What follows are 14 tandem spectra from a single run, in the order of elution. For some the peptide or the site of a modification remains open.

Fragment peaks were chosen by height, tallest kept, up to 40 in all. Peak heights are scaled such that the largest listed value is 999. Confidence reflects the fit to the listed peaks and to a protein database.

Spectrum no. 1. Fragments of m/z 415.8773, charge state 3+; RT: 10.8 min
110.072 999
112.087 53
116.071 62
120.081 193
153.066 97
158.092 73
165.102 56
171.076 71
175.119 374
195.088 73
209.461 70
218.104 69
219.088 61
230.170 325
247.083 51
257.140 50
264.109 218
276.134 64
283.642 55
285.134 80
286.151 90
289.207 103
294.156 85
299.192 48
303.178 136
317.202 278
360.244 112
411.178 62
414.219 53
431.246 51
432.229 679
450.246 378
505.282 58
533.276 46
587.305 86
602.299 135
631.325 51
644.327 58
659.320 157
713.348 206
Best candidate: (tmt)-SDTS(-h2o)GHFQR, fairly high, 90%
Precursor mass error: -0.0 ppm
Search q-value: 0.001
Order taken from the database: none
Ions assigned: 175.119 = y1 +R, 303.178 = y2 +Q, 450.246 = y3 +F, 587.305 = y4 +H, 294.156 = y4++, 644.327 = y5 +G, 713.348 = y6 +S(-h2o), 317.202 = b1 +(tmt)-S, 432.229 = b2 +D, 533.276 = b3 +T, 602.299 = b4 +S(-h2o), 659.320 = b5 +G, 158.092 = y1-NH3, 286.151 = y2-NH3, 414.219 = b2-H2O, 289.207 = a1, 505.282 = a3, 631.325 = a5, 153.066 = int(TS(-h2o)-H2O), 171.076 = int(TS(-h2o)), 195.088 = int(GH), 257.140 = int(HF-CO), 264.109 = int(S(-h2o)GH), 276.134 = int(FQ), 285.134 = int(HF), 411.178 = int(S(-h2o)GHF), 110.072 = immonium H, 112.087 = immonium R-NH3, 120.081 = immonium F, 230.170 = whole tag

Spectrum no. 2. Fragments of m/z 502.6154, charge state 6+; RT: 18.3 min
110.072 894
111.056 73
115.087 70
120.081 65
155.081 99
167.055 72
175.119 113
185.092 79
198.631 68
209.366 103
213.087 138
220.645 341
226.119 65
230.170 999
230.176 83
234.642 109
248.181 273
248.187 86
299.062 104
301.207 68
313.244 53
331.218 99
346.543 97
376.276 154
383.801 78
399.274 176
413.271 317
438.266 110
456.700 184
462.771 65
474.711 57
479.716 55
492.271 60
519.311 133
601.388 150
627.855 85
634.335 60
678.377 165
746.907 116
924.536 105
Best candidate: (tmt)-THK(tmt)PDPGTPQHTSSRPPEPQK(tmt) selected as M+1, high, 99%
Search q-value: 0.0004
Order taken from the database: P4-D5, P6-Q10, S13-R15, P16-E18, P19-Q20
Ions assigned: 376.276 = y1 +K(tmt), 601.388 = y3 +PQ, 924.536 = y6 +PPE, 462.771 = y6++, 627.855 = y9++ +SSR, 678.377 = y10++ +T, 746.907 = y11++ +H, 331.218 = b1 +(tmt)-T, 234.642 = b2++ +H, 413.271 = b3++ +K(tmt), 519.311 = b5++ +PD, 346.543 = b5+++, 110.072 = immonium H, 230.170 = whole tag

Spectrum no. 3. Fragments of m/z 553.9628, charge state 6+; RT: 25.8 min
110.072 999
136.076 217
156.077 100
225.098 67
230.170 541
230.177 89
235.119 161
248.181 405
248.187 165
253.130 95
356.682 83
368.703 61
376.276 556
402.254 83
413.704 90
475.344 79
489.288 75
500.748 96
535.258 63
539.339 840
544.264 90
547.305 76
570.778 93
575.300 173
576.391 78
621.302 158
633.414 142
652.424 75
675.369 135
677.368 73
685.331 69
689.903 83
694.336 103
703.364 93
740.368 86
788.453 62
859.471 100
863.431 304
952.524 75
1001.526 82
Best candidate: (tmt)-TASSTADHSATQHPTQPHRPSQLIYK(tmt) selected as M+1, fairly high, 85%
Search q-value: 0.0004
Order taken from the database: T1-A2, S4-T5, A6-D7, A10-Q12, H13-L23
Ions assigned: 376.276 = y1 +K(tmt), 539.339 = y2 +Y, 652.424 = y3 +I, 402.254 = b2 +(tmt)-TA, 489.288 = b3 +S, 677.368 = b5 +ST, 863.431 = b7 +AD, 500.748 = b8++ +H, 544.264 = b9++ +S, 694.336 = b12++ +ATQ, 535.258 = b9-H2O++, 570.778 = b10-H2O++, 621.302 = b11-H2O++, 685.331 = b12-H2O++, 225.098 = int(HS), 235.119 = int(HP), 703.364 = int(PHRPSQ), 110.072 = immonium H, 136.076 = immonium Y, 230.170 = whole tag

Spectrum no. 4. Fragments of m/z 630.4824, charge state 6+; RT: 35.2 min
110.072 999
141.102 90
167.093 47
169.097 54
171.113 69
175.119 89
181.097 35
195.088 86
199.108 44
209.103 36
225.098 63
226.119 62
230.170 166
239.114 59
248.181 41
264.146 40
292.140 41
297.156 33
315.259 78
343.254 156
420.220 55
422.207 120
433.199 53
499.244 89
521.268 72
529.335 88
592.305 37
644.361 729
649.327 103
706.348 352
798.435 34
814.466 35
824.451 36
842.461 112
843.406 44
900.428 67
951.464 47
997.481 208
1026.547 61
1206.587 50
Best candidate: (tmt)-IWDPTPSHTPAGAATPGRGDTPGHATPGHGGATSSAR selected as M+2, fairly high, 90%
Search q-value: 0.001
Order taken from the database: P4-T5, P6-S7, H8-T26, S34-A36
Ions assigned: 175.119 = y1 +R, 420.220 = y4 +SSA, 521.268 = y5 +T, 592.305 = y6 +A, 649.327 = y7 +G, 706.348 = y8 +G, 843.406 = y9 +H, 422.207 = y9++, 900.428 = y10 +G, 997.481 = y11 +P, 499.244 = y11++, 343.254 = b1 +(tmt)-I, 529.335 = b2 +W, 644.361 = b3 +D, 842.461 = b5 +PT, 1026.547 = b7 +PS, 824.451 = b5-H2O, 315.259 = a1, 814.466 = a5, 141.102 = int(PA-CO), 167.093 = int(GH-CO), 169.097 = int(PA), 171.113 = int(PT-CO), 181.097 = int(PT-H2O), 195.088 = int(GH), 199.108 = int(PT), 209.103 = int(HA), 225.098 = int(SH), 226.119 = int(PAG), 239.114 = int(HT), 292.140 = int(PGH), 297.156 = int(PAGA), 110.072 = immonium H, 230.170 = whole tag

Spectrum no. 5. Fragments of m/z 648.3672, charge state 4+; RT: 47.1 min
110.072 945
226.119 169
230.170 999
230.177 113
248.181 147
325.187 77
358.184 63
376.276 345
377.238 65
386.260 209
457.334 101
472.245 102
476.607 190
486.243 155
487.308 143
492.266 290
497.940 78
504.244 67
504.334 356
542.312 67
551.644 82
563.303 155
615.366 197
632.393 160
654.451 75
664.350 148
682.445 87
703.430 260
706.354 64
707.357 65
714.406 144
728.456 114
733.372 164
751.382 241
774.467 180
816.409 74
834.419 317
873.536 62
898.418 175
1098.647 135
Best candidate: (tmt)-FDATSM(ox)HVK(tmt)PQVAAQQK(tmt) selected as M+1, high, 99%
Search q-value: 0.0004
Order taken from the database: H7-V8, P10-Q11
Ions assigned: 376.276 = y1 +K(tmt), 504.334 = y2 +Q, 632.393 = y3 +Q, 703.430 = y4 +A, 774.467 = y5 +A, 873.536 = y6 +V, 1098.647 = y8 +PQ, 728.456 = y9++ +K(tmt), 377.238 = b1 +(tmt)-F, 492.266 = b2 +D, 563.303 = b3 +A, 664.350 = b4 +T, 751.382 = b5 +S, 898.418 = b6 +M(ox), 497.940 = b9+++ +HVK(tmt), 487.308 = y2-NH3, 615.366 = y3-NH3, 733.372 = b5-H2O, 834.419 = b6-CH4SO, 226.119 = int(PQ), 325.187 = int(PQV), 457.334 = int(VK(tmt)), 682.445 = int(VK(tmt)PQ), 110.072 = immonium H, 230.170 = whole tag

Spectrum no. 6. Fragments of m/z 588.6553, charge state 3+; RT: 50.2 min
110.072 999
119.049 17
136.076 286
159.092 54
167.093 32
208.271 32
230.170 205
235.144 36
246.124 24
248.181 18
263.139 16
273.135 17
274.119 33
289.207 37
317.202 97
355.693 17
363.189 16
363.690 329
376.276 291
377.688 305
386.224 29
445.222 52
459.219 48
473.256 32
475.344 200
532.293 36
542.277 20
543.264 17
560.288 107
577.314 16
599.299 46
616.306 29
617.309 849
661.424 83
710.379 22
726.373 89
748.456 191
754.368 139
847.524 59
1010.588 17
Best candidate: (tmt)-SS(-h2o)SSGHYVSWVK(tmt), low, 40%; (tmt)-SSS(-h2o)SGHYVSWVK(tmt), very low, 25%; (tmt)-SSSS(-h2o)GHYVSWVK(tmt), very low, 25%
Ions assigned for the leading candidate: 376.276 = y1 +K(tmt), 475.344 = y2 +V, 661.424 = y3 +W, 748.456 = y4 +S, 847.524 = y5 +V, 1010.588 = y6 +Y, 317.202 = b1 +(tmt)-S, 386.224 = b2 +S(-h2o), 473.256 = b3 +S, 560.288 = b4 +S, 617.309 = b5 +G, 754.368 = b6 +H, 377.688 = b6++, 459.219 = b7++ +Y, 542.277 = b4-H2O, 599.299 = b5-H2O, 543.264 = b9-H2O++, 289.207 = a1, 532.293 = a4, 726.373 = a6, 235.144 = int(YV-CO), 246.124 = int(SW-CO), 263.139 = int(YV), 274.119 = int(SW), 110.072 = immonium H, 136.076 = immonium Y, 159.092 = immonium W, 230.170 = whole tag

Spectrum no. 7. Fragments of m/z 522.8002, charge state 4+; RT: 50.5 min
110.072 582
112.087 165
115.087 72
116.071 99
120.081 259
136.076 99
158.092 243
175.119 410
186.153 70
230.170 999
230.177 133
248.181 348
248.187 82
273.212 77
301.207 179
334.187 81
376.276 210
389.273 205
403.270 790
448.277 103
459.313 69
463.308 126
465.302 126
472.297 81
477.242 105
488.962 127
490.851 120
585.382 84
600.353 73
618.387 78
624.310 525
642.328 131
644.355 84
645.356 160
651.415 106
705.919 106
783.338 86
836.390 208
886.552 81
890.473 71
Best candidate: (tmt)-AFK(tmt)PPPRPDFGTSGR, high, 99%
Precursor mass error: +1.7 ppm
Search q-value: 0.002
Order taken from the database: P4-R7, P8-D9, G11-G14
Ions assigned: 175.119 = y1 +R, 477.242 = y5, 624.310 = y6 +F, 836.390 = y8 +PD, 642.328 = y12++, 301.207 = b1 +(tmt)-A, 448.277 = b2 +F, 403.270 = b3++ +K(tmt), 488.962 = b9+++, 158.092 = y1-NH3, 618.387 = b7-NH3++, 273.212 = a1, 112.087 = immonium R-NH3, 120.081 = immonium F, 230.170 = whole tag

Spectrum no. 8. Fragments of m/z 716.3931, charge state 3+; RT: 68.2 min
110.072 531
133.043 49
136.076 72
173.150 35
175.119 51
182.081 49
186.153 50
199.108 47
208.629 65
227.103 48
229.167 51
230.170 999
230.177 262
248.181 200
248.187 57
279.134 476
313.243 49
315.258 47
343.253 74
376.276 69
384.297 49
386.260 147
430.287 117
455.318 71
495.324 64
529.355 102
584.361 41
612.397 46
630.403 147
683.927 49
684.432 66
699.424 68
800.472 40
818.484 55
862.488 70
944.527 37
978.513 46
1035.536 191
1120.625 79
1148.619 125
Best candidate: (tmt)-LSVTSTC(cam)GLHK(tmt)PEPY, high, 99%
Precursor mass error: +3.6 ppm
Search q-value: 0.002
Order taken from the database: S5-T6, K11-E13
Ions assigned: 182.081 = y1 +Y, 279.134 = y2 +P, 862.488 = y5 +K(tmt)PE, 343.253 = b1 +(tmt)-L, 430.287 = b2 +S, 529.355 = b3 +V, 630.403 = b4 +T, 818.484 = b6 +ST, 978.513 = b7 +C(cam), 1035.536 = b8 +G, 1148.619 = b9 +L, 612.397 = b4-H2O, 699.424 = b5-H2O, 800.472 = b6-H2O, 315.258 = a1, 1120.625 = a9, 199.108 = int(PE-CO), 227.103 = int(PE), 455.318 = int(K(tmt)P), 495.324 = int(HK(tmt)), 584.361 = int(K(tmt)PE), 110.072 = immonium H, 133.043 = immonium C(cam), 136.076 = immonium Y, 230.170 = whole tag

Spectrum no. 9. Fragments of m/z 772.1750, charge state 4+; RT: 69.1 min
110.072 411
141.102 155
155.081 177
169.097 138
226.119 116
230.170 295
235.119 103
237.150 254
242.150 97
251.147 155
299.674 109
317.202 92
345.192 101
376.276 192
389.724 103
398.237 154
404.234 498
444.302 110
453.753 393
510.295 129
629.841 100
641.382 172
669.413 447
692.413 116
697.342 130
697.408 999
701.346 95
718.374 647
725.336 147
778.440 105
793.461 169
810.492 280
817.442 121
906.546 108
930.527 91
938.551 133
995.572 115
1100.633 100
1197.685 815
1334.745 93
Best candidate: (tmt)-SSPPVLQGPAPAGFSQHPGLLVPHTHAR selected as M+1, fairly high, 90%
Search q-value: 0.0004
Order taken from the database: P3-V5, P9-Q16, G19-L20, P23-R28
Ions assigned: 718.374 = y6, 817.442 = y7 +V, 930.527 = y8 +L, 1100.633 = y10 +GL, 1197.685 = y11 +P, 1334.745 = y12 +H, 317.202 = b1 +(tmt)-S, 404.234 = b2 +S, 697.408 = b5 +PPV, 810.492 = b6 +L, 938.551 = b7 +Q, 995.572 = b8 +G, 701.346 = y6-NH3, 669.413 = a5, 141.102 = int(PA-CO), 155.081 = int(GP), 169.097 = int(PA), 226.119 = int(GPA), 235.119 = int(HP), 242.150 = int(LQ), 398.237 = int(VLQG), 110.072 = immonium H, 230.170 = whole tag

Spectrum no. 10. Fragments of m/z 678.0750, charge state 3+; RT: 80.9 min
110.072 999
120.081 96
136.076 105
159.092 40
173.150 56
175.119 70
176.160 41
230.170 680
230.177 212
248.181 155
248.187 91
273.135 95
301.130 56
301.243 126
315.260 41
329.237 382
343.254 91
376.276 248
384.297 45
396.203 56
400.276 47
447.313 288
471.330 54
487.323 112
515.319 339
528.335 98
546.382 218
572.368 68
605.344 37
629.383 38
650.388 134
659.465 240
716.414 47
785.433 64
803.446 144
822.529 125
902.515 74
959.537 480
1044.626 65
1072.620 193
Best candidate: (tmt)-IGQTSSVGIHYLVAK(tmt) selected as M+1, high, 99%
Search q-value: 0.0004
Order taken from the database: none
Ions assigned: 376.276 = y1 +K(tmt), 447.313 = y2 +A, 546.382 = y3 +V, 659.465 = y4 +L, 822.529 = y5 +Y, 343.254 = b1 +(tmt)-I, 400.276 = b2 +G, 528.335 = b3 +Q, 629.383 = b4 +T, 716.414 = b5 +S, 803.446 = b6 +S, 902.515 = b7 +V, 959.537 = b8 +G, 1072.620 = b9 +I, 605.344 = b10++ +H, 785.433 = b6-H2O, 315.260 = a1, 1044.626 = a9, 273.135 = int(HY-CO), 301.130 = int(HY), 110.072 = immonium H, 136.076 = immonium Y, 230.170 = whole tag

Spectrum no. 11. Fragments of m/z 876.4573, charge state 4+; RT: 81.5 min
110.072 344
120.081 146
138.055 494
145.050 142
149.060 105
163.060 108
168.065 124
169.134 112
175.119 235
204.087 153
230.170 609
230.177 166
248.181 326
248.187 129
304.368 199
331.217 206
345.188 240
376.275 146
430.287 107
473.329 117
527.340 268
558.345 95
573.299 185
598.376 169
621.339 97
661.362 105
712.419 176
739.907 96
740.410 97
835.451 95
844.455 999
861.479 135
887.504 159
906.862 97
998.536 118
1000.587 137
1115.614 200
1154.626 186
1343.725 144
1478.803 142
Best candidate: (tmt)-TPVANQSSNLTATQM(ox)SFPVQGVHTVAQTVSR selected as M+1, fairly high, 90%
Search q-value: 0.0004
Order taken from the database: P2-V3, Q6-F17, P18-Q20, G21-V22, T24-V25, A26-S30
Ions assigned: 175.119 = y1 +R, 661.362 = y6, 861.479 = y8 +TV, 998.536 = y9 +H, 1154.626 = y11 +GV, 1478.803 = y14 +PVQ, 739.907 = y14++, 331.217 = b1 +(tmt)-T, 527.340 = b3 +PV, 598.376 = b4 +A, 712.419 = b5 +N, 573.299 = y5-NH3, 844.455 = y8-NH3, 110.072 = immonium H, 120.081 = immonium F, 230.170 = whole tag, 740.410 = y14++ isotope

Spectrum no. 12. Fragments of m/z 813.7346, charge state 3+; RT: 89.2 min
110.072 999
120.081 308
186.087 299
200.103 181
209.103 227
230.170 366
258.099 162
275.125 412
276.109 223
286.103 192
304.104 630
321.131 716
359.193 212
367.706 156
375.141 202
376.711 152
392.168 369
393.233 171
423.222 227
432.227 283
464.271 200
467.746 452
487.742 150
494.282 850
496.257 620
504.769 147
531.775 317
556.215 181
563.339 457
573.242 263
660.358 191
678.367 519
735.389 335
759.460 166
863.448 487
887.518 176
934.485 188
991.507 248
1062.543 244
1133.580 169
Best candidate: (tmt)-YTPSGQAGAAASESLFVS(-h2o)NHAY, very low, 35%
Ions assigned: 573.242 = y5, 393.233 = b1 +(tmt)-Y, 494.282 = b2 +T, 678.367 = b4 +PS, 735.389 = b5 +G, 863.448 = b6 +Q, 934.485 = b7 +A, 991.507 = b8 +G, 1062.543 = b9 +A, 1133.580 = b10 +A, 556.215 = y5-NH3, 660.358 = b4-H2O, 563.339 = a3, 186.087 = int(GQ), 200.103 = int(QA), 209.103 = int(HA), 321.131 = int(S(-h2o)NH), 392.168 = int(S(-h2o)NHA), 110.072 = immonium H, 120.081 = immonium F, 230.170 = whole tag

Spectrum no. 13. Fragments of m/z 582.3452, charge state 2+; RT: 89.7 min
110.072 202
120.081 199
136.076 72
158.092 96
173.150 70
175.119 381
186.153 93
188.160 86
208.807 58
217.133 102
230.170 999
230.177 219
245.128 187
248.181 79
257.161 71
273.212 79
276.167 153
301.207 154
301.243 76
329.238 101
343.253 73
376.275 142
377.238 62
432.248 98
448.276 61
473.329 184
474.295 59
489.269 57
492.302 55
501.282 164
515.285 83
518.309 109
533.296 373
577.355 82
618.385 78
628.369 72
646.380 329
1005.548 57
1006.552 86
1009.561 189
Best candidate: (tmt)-AMTIPFVR, high, 98%
Precursor mass error: +2.0 ppm
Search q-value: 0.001
Order taken from the database: P5-V7
Ions assigned: 175.119 = y1 +R, 518.309 = y4 +PFV, 301.207 = b1 +(tmt)-A, 432.248 = b2 +M, 533.296 = b3 +T, 646.380 = b4 +I, 158.092 = y1-NH3, 257.161 = y2-NH3, 501.282 = y4-NH3, 515.285 = b3-H2O, 628.369 = b4-H2O, 273.212 = a1, 618.385 = a4, 120.081 = immonium F, 230.170 = whole tag

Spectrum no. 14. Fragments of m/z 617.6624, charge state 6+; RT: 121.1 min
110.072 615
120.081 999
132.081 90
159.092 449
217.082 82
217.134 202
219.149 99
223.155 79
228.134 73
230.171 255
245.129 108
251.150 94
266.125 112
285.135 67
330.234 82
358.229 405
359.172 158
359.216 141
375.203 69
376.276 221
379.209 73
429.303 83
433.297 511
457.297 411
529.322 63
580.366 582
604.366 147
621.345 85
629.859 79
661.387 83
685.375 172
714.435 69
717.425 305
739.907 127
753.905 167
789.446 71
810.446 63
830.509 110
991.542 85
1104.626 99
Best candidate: (tmt)-QVFGQTTIHQHIPFNWDSEFVQLHFGK(tmt) selected as M+2, high, 98%
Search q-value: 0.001
Order taken from the database: P13-F20, V21-Q22
Ions assigned: 376.276 = y1 +K(tmt), 433.297 = y2 +G, 580.366 = y3 +F, 717.425 = y4 +H, 359.216 = y4++, 830.509 = y5 +L, 529.322 = y7++ +VQ, 358.229 = b1 +(tmt)-Q, 457.297 = b2 +V, 604.366 = b3 +F, 661.387 = b4 +G, 789.446 = b5 +Q, 991.542 = b7 +TT, 1104.626 = b8 +I, 621.345 = b9++ +H, 685.375 = b10++ +Q, 753.905 = b11++ +H, 810.446 = b12++ +I, 330.234 = a1, 429.303 = a2, 217.082 = int(SE), 217.134 = int(PF-CO), 223.155 = int(IH-CO), 228.134 = int(VQ), 245.129 = int(PF), 251.150 = int(IH), 266.125 = int(HQ), 285.135 = int(HF), 359.172 = int(PFN), 375.203 = int(FVQ), 379.209 = int(IHQ), 110.072 = immonium H, 120.081 = immonium F, 159.092 = immonium W, 230.171 = whole tag

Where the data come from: The origin of the sample is Homo sapiens. The sample: run type: fraction series; material: cells; fraction: 8. Digestion protease: trypsin. Fragmentation was carried out by HCD, with Q Exactive HF as the instrument.